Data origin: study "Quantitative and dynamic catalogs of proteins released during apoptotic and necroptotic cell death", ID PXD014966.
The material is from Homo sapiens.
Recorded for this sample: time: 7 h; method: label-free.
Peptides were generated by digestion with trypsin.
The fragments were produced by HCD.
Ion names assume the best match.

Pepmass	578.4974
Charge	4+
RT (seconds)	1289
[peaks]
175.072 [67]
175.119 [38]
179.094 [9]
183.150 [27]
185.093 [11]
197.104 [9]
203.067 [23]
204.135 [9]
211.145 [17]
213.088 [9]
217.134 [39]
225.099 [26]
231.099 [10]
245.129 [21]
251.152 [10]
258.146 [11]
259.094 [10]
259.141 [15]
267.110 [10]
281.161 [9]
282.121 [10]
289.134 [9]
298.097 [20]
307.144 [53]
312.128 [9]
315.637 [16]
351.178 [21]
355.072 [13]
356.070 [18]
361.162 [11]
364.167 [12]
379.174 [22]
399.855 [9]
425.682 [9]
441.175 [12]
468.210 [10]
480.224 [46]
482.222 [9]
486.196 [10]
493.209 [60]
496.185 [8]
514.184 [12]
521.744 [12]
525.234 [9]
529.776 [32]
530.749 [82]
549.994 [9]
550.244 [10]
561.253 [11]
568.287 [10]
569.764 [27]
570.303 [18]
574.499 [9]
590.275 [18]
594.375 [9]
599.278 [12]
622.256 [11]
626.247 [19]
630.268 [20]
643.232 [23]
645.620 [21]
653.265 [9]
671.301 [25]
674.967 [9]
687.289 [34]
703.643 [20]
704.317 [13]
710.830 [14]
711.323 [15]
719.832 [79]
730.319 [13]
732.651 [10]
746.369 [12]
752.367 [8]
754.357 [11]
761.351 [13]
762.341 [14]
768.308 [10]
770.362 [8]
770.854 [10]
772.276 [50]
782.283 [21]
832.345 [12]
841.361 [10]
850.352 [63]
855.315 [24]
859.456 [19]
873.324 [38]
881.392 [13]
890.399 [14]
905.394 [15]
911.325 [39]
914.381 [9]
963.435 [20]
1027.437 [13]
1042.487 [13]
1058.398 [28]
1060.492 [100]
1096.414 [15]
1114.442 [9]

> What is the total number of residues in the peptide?
The peptide has 21 residues.

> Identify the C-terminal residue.
Lysine, i.e. K.

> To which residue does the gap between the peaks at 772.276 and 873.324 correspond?
The match is threonine (T): gap 101.048, residue mass 101.048.

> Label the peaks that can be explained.
307.144 is y2 +C(cam)K | 493.209 is y4 +GE | 630.268 is y5 +H | 315.637 is y5 2+ | 687.289 is y6 +G | 850.352 is y7 +Y | 425.682 is y7 2+ | 963.435 is y8 +L | 482.222 is y8 2+ | 1060.492 is y9 +P | 530.749 is y9 2+ | 599.278 is y10 2+ +H | 399.855 is y10 3+ | 671.301 is y12 2+ +GS | 719.832 is y13 2+ +P | 480.224 is y13 3+ | 770.362 is y14 2+ +T | 645.620 is y17 3+ +HEE | 703.643 is y19 3+ +SS | 732.651 is y20 3+ +S | 203.067 is b2 +DS | 643.232 is b6 | 772.276 is b7 +E | 873.324 is b8 +T | 626.247 is b12 2+ | 841.361 is b16 2+ | 289.134 is y2-H2O | 832.345 is y7-H2O | 1042.487 is y9-H2O | 521.744 is y9-H2O 2+ | 590.275 is y10-H2O 2+ | 710.830 is y13-H2O 2+ | 711.323 is y13-NH3 2+ | 761.351 is y14-H2O 2+ | 890.399 is y16-H2O 2+ | 496.185 is b5-H2O | 855.315 is b8-H2O | 1096.414 is b11-H2O | 175.072 is a2 | 183.150 is internal PL-CO | 197.104 is internal SH-CO | 211.145 is internal PL | 213.088 is internal ET-H2O | 225.099 is internal SH | 231.099 is internal ET | 259.094 is internal EE | 267.110 is internal HE | 282.121 is internal GSH | 379.174 is internal PGSH | 441.175 is internal SSHE | 568.287 is internal PLYGH

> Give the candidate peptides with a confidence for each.
DSSSHEETPGSHPLYGHGEC(cam)K (99%)

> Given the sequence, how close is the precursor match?
Theoretical m/z = 578.4975, thus error = -0.1 ppm.

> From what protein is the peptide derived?
Forkhead box protein P4 (FOXP4, Q8IVH2), residues 290 to 310.